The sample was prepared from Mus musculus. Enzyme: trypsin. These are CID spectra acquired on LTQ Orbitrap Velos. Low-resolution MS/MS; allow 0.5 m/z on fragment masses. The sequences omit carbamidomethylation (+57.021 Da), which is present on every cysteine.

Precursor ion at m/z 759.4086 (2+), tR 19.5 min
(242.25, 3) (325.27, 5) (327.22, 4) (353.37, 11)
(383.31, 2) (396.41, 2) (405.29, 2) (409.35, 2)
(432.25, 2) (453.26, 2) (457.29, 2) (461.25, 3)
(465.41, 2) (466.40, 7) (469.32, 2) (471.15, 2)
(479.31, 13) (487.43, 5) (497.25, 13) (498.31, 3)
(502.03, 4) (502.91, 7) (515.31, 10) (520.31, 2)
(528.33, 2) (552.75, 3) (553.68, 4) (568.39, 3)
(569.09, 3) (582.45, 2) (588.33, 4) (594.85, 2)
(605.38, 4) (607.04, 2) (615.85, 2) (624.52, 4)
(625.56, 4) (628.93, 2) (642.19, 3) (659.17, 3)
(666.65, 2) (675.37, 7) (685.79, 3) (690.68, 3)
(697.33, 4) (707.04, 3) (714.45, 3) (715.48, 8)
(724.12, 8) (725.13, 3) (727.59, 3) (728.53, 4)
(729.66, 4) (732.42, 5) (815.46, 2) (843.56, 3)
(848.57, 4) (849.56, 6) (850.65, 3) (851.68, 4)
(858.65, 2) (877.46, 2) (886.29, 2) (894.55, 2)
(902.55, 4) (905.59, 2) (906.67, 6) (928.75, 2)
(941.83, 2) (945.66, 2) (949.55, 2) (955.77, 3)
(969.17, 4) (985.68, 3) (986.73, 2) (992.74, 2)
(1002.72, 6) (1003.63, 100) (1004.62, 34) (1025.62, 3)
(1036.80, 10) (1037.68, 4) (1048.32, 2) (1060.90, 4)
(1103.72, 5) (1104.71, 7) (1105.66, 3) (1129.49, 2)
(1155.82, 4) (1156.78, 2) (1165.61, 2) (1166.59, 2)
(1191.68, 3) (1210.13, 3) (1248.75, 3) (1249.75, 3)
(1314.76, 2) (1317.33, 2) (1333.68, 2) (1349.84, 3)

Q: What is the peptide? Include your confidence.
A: APTGSTPGPQGTLPAR(+10)
Confidence in the match: high

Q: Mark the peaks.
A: 242.25 (a3), 327.22 (b4), 353.37 (y3), 466.40 (y4), 487.43 (a6), 497.25 (b6-H2O), 498.31 (b6-H2O isotope), 515.31 (b6), 624.52 (y6), 849.56 (y8), 850.65 (y8 isotope), 877.46 (b10-NH3), 894.55 (b10), 906.67 (y9), 985.68 (y10-H2O), 1003.63 (y10), 1004.62 (y10 isotope), 1104.71 (y11), 1105.66 (y11 isotope), 1165.61 (b13), 1191.68 (y12), 1248.75 (y13), 1249.75 (y13 isotope), 1333.68 (b15), 1349.84 (y14)

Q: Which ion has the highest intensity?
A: It is y10 at m/z 1003.63: the last 10 residues (PGPQGTLPAR), charge 1+.